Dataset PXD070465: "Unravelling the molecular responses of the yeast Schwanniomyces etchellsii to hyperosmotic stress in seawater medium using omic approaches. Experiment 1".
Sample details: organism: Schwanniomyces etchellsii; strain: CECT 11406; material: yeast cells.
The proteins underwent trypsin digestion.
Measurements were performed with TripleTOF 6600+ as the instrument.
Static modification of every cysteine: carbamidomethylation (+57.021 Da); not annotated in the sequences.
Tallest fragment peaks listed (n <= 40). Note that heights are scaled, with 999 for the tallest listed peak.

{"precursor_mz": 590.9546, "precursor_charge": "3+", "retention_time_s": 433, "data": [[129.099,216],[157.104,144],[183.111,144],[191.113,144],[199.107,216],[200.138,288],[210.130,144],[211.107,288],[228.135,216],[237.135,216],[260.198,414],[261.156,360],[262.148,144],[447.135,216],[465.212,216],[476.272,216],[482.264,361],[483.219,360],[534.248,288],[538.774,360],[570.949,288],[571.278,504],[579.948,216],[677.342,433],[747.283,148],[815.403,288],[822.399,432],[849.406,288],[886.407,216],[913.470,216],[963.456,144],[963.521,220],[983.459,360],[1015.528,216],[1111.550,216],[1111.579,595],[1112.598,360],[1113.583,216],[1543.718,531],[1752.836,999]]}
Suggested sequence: QVGNTCPTVHSNSELK
Assignment confidence: good, 90%
Runners-up: none
Formula: C72H119N23O27S; Theoretical neutral mass: 1769.8366 Da; Mass error: +3.0 ppm; Cleavages seen: 6 of 15; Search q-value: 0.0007; Measured neutral mass: 1769.842 Da; Order not fixed by the main ion series: Q1-V2, G3-C6, P7-T8, V9-H10, S11-N12, S13-E14, L15-K16
Fragment matches: y10 at 1111.579; y14 at 1543.718; y6 at 677.342; y2 at 260.198; b5-NH3 at 483.219; a2 at 200.138; b2-NH3 at 211.107; b2 at 228.135; y4 at 476.272; y8 at 913.470